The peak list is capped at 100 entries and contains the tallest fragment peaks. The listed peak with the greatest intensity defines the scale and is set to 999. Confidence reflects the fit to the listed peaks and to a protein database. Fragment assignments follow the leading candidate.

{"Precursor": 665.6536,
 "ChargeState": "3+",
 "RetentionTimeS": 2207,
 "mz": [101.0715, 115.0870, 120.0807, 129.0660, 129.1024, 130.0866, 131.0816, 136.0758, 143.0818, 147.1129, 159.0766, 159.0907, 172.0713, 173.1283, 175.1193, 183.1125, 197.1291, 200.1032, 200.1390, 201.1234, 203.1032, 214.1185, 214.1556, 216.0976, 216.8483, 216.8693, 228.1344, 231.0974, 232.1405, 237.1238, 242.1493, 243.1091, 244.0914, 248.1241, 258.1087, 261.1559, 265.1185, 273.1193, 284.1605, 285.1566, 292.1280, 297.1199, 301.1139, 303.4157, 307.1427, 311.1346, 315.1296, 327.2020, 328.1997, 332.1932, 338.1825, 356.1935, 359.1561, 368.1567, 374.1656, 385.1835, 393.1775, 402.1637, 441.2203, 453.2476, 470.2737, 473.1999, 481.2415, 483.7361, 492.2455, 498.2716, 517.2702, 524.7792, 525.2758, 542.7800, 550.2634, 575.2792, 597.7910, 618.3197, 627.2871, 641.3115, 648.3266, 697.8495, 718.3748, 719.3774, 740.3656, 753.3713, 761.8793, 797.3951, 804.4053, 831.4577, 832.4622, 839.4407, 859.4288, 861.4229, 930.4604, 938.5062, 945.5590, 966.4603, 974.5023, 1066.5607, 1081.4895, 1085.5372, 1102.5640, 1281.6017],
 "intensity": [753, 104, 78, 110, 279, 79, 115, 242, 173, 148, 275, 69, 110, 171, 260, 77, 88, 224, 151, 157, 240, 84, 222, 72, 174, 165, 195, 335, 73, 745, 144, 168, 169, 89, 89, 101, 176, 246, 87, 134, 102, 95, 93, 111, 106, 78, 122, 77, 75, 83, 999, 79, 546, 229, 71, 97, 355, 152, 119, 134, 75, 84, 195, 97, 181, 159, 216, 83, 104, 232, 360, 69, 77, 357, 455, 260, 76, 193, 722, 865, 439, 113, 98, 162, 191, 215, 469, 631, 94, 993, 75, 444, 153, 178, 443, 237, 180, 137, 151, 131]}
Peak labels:
m/z 175.1193: y1 +R
m/z 338.1825: y2 +Y
m/z 550.2634: y4 +PD
m/z 966.4603: y8
m/z 483.7361: y8++
m/z 1081.4895: y9 +D
m/z 597.7910: y10++ +I
m/z 1281.6017: y11 +S
m/z 641.3115: y11++
m/z 697.8495: y12++ +I
m/z 761.8793: y13++ +Q
m/z 797.3951: y14++ +A
m/z 159.0766: b2 +TG
m/z 273.1193: b3 +N
m/z 402.1637: b4 +E
m/z 473.1999: b5 +A
m/z 861.4229: y7-H2O
m/z 753.3713: y13-NH3++
m/z 131.0816: a2
m/z 374.1656: a4
m/z 297.1199: internal NEA-H2O
m/z 301.1139: internal GNE
m/z 315.1296: internal NEA
m/z 101.0715: imm Q
m/z 136.0758: imm Y
Sequence: TGNEAQISIDSNSKPDYR
Chance of being right: 99%
Modified residues: none
Calculated monoisotopic mass: 1993.9341 Da
Precursor mass error: +2.4 ppm
Explained intensity: 30%
Precursor neutral mass: 1993.939 Da
Stretches of unproven order: T1-G2, S11-K14, P15-D16
Apparently also in the isolation window: TYQVVLGEHER [z=2] - b2 265.1185, b3 393.1775, y3 441.2203, b4 492.2455, y5 627.2871, y6 740.3656, y7 839.4407, y8 938.5062, y9 1066.5607

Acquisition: Proteolytic enzyme: trypsin. Fragmentation was done with HCD.